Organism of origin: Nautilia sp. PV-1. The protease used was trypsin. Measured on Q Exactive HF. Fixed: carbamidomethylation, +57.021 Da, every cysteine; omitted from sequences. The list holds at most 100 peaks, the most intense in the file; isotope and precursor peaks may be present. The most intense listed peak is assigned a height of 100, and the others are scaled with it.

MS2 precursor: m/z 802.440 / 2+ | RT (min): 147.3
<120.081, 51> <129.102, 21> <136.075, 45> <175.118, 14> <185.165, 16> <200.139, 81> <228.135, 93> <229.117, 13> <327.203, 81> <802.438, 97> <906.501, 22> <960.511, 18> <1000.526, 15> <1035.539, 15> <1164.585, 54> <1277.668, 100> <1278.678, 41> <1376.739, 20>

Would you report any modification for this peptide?
No modification to report.

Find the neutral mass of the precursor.
A neutral mass of 1602.865 Da follows from (m/z − 1.00728) × 2.

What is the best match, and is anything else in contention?
NLVIEELEDVFKR
Match confidence: 0.99

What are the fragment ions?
{"175.118": "y1+", "906.501": "y7+", "1035.539": "y8+", "1164.585": "y9+", "1277.668": "y10+", "1376.739": "y11+", "228.135": "b2+", "327.203": "b3+", "200.139": "a2+", "802.438": "p++", "120.081": "Imm-F", "1278.678": "y10+ isotope"}

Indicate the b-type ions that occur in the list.
b2 and b3.

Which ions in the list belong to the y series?
y1, y7, y8, y9, y10 and y11.

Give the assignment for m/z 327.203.
The ion b3+ gives the peak at m/z 327.203; it corresponds to the first 3 residues (NLV), charge 1+.

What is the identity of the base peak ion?
m/z 1277.668 is identified as y10+, representing the last 10 residues (IEELEDVFKR), charge 1+.